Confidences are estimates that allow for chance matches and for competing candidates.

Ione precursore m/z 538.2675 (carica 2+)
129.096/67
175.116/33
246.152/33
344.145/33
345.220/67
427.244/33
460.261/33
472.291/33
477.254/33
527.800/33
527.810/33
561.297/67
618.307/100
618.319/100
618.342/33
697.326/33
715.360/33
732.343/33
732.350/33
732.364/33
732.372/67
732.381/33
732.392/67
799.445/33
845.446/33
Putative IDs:
  DDLNGTDVAR (probable)
Formula: C42H70N14O19
Monoisotopic mass: 1074.4942 Da
Intensity explained: 35%
Bonds covered: 7 of 9
Species: Chlamydomonas reinhardtii
Order not shown by the fragments: T6-D7
Labelled peaks: y1 175.116, y2 246.152, b3 344.145, y3 345.220, y5 561.297, y6 618.319, y7 732.364, y8 845.446

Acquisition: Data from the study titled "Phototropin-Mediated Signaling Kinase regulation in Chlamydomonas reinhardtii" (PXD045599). Taxonomy: Chlamydomonas reinhardtii. The enzyme used for digestion was trypsin. Which instrument? TripleTOF 5600.